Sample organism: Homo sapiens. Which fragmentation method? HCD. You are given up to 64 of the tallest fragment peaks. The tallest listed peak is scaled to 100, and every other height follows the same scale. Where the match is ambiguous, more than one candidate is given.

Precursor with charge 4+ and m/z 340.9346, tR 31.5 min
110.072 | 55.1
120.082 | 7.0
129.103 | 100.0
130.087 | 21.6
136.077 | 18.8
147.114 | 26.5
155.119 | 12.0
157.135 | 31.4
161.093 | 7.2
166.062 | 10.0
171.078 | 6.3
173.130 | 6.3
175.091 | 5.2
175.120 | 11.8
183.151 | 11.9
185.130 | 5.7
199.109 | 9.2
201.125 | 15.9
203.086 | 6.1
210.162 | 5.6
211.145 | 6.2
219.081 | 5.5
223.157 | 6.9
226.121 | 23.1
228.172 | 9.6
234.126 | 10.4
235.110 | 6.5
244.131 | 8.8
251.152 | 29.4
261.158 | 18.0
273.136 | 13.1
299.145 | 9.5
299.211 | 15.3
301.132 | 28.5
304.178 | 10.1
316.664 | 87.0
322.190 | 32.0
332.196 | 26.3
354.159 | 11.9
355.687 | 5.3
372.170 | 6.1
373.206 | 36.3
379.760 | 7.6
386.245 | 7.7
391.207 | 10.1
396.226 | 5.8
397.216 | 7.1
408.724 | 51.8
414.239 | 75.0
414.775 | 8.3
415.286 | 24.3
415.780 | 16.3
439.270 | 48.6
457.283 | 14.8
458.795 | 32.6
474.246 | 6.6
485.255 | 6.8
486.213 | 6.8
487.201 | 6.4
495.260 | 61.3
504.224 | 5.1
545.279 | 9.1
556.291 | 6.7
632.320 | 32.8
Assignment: KVADMALHYANK (prob. 0.99)
Calculated monoisotopic mass: 1359.6969 Da
Precursor error: +9.1 ppm
Matched intensity: 72%
Species: Homo sapiens
Precursor neutral mass: 1359.709 Da
Assigned peaks: 147.11 is y1+, 261.16 is y2+, 332.20 is y3+, 495.26 is y4+, 632.32 is y5+, 316.66 is y5++, 373.21 is y6++, 408.72 is y7++, 474.25 is y8++, 228.17 is b2+, 299.21 is b3+, 414.24 is b4+, 545.28 is b5+, 129.10 is y1-H2O+, 130.09 is y1-NH3+, 244.13 is y2-NH3+, 210.16 is b2-H2O+, 211.15 is b2-NH3+, 396.23 is b4-H2O+, 397.22 is b4-NH3+, 199.11 is b4-NH3++, 386.25 is a4+, 157.14 is int(AL-CO), 175.09 is int(MA-CO), 185.13 is int(AL), 203.09 is int(MA), 223.16 is int(LH-CO), 235.11 is int(YA), 251.15 is int(LH), 273.14 is int(HY-CO), 301.13 is int(HY), 322.19 is int(ALH), 372.17 is int(HYA), 485.26 is int(ALHY), 486.21 is int(HYAN), 110.07 is imm(H), 136.08 is imm(Y)